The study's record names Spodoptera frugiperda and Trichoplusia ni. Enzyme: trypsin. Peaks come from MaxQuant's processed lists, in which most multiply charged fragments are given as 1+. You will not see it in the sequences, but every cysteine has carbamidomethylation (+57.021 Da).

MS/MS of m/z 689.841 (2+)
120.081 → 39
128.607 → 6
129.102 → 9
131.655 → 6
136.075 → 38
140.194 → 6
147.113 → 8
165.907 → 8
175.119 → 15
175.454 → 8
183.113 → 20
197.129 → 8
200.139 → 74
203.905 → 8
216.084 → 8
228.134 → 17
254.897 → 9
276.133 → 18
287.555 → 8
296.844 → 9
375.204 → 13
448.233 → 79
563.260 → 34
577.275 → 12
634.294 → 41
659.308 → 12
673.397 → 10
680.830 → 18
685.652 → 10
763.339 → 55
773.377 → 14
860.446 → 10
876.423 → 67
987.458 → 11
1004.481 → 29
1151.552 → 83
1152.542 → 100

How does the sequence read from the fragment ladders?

Neutral mass 1377.667 Da (precursor m/z 689.841, 2+).

y ladder, starting at 19.018 for water plus a proton, read from the C-terminus:
y1 175.119: +156.101 = R
y3 448.233: +273.114 = a gap that could be C(+57.02) + L/I, or S + W
y4 563.260: +115.027 = a gap consistent with D
y5 634.294: +71.034 = A
y6 763.339: +129.045 = E
y7 876.423: +113.084 = L/I
y8 1004.481: +128.058 = Q
y9 1151.552: +147.071 = F
MH+ - last y ion: 227.12 = a gap that could be A + R, or L/I + N, or Q + V

b ions, from the N-terminus, starting at a proton (1.007):
b2 228.134: +227.127 = a gap that could be A + R, or L/I + N, or Q + V
b3 375.204: +147.070 = F

These singly charged ions give only part of the sequence: <227.127>FQLEA<115.027><273.114>R. L = Leu or Ile.

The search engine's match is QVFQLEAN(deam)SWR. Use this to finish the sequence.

QV weighs 227.127, for the gap of 227.127.
N(deam) weighs 115.027, for the gap of 115.027.
SW weighs 273.111, for the gap of 273.114.
The peptide's calculated mass is 1377.668 Da.

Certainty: 99%
Labelled peaks:
1151.552 → y9
448.233 → y3
200.139 → a2
876.423 → y7
763.339 → y6
634.294 → y5
120.081 → Imm-F
563.260 → y4
1004.481 → y8
276.133 → internal FQ
680.830 → prec-H2O(2+)
228.134 → b2
175.119 → y1
375.204 → b3
987.458 → y8-NH3